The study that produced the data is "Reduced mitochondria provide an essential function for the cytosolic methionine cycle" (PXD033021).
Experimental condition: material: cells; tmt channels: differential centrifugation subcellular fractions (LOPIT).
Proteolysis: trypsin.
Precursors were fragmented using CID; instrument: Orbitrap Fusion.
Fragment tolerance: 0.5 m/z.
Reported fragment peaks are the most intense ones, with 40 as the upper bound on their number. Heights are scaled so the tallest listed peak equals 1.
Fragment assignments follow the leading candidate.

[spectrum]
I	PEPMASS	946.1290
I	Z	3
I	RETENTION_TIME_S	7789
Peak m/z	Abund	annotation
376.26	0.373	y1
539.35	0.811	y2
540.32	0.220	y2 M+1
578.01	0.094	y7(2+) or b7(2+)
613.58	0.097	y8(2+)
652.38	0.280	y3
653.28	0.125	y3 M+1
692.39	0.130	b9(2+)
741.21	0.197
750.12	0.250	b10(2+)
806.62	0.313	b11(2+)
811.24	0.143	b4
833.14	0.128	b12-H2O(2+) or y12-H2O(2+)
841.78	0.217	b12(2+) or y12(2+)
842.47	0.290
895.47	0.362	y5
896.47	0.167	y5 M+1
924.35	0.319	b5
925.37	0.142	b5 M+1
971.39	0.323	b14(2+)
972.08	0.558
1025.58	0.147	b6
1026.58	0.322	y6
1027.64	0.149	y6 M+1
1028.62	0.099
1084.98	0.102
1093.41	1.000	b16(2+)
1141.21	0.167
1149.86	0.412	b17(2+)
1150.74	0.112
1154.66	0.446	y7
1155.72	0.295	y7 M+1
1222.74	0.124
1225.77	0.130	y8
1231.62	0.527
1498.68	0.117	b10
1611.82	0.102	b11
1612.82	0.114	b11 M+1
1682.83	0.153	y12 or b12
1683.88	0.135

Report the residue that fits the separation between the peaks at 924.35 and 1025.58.
The gap equals 101.23 and corresponds to threonine (T), which has a residue mass of 101.05.

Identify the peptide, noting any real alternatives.
(tmt)-C(cam)NC(cam)FLTEQTDLAQMNEIYK(tmt) (99%)

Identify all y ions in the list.
y1, y2, y3, y5, y6, y7 and y8.

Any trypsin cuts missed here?
Zero missed sites.

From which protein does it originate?
RidA family protein (PAPYR_7862, A0ABQ8UC34), residues 70 to 88.